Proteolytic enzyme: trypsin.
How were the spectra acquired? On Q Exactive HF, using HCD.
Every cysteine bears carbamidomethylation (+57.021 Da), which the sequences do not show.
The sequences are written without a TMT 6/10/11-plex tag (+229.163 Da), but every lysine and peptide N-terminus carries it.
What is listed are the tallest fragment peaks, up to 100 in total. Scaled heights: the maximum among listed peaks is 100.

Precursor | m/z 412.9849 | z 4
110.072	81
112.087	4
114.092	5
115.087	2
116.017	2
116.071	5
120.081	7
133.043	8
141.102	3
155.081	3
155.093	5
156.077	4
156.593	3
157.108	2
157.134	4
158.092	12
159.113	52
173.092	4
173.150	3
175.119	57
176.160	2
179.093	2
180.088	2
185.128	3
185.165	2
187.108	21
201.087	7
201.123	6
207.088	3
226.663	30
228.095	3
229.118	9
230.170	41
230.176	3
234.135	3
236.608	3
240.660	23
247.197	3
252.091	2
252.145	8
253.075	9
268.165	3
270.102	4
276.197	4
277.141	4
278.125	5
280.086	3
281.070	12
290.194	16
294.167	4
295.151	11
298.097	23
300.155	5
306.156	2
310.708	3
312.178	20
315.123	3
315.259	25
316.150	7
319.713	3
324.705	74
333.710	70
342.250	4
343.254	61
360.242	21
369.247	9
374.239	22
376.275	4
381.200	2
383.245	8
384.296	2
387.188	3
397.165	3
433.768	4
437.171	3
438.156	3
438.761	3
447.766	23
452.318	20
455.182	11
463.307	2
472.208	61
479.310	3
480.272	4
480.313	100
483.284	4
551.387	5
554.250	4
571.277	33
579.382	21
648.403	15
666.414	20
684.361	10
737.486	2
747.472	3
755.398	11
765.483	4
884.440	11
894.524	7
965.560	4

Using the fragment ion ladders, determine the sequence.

At charge 4+, a precursor m/z of 412.9849 gives a neutral mass of 1647.910 Da.

y ladder as read from the C-terminus, with water plus a proton (19.018) as the base:
y1 175.119: +156.101 = R
y2 312.178: +137.059 = H
y3 472.208: +160.030 = C(+57.02)
y4 571.277: +99.069 = V
y5 684.361: +113.084 = L/I
y6 755.398: +71.037 = A
y7 884.440: +129.042 = E
Subtracting the last y ion from MH+: 764.48 = a gap, not read here

Stepping through the b ions from the N-terminus, beginning from a proton (1.007):
b1 343.254: +342.247 = L/I with the terminal +229.16
b2 480.313: +137.059 = H
b3 579.382: +99.069 = V
b4 666.414: +87.032 = S
b5 765.483: +99.069 = V
b6 894.524: +129.041 = E
b7 965.560: +71.036 = A

The matching sequence is LHVSVEALVCHR, which has a calculated mass of 1647.908 Da. The steps do not tell L from I, so the letters chosen there are not shown by the ladders.

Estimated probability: 0.99
Peak annotations: 480.31 [b2], 110.07 [H immonium], 324.71 [b4-H2O++], 333.71 [b4++], 472.21 [y3], 343.25 [b1], 175.12 [y1], 159.11 [internal VS-CO], 230.17 [tag ion], 571.28 [y4], 315.26 [a1], 298.10 [internal CH], 447.77 [b6++], 240.66 [b2++], 374.24 [b5-H2O++], 579.38 [b3], 187.11 [internal VS], 312.18 [y2], 666.41 [b4], 452.32 [a2], 290.19 [b3++], 648.40 [b4-H2O], 158.09 [y1-NH3], 755.40 [y6], 455.18 [y3-NH3], 295.15 [y2-NH3], 884.44 [y7], 684.36 [y5], 229.12 [internal VE], 133.04 [C(cam) immonium], 383.25 [b5++], 894.52 [b6], 201.09 [internal EA], 316.15 [internal SVE], 201.12 [internal VE-CO], 300.16 [internal VEA], 551.39 [a3], 483.28 [b7++], 270.10 [internal CH-CO], 173.09 [internal EA-CO], 765.48 [b5], 112.09 [R-NH3 immonium], 554.25 [y4-NH3], 157.13 [internal AL-CO], 965.56 [b7], 294.17 [y2-H2O], 438.76 [b6-H2O++], 236.61 [y3++], 156.59 [y2++], 397.17 [internal VCH], 387.19 [internal SVEA], 228.10 [y3-NH3++], 185.13 [internal AL], 747.47 [b5-H2O], 157.11 [y1-H2O], 737.49 [a5]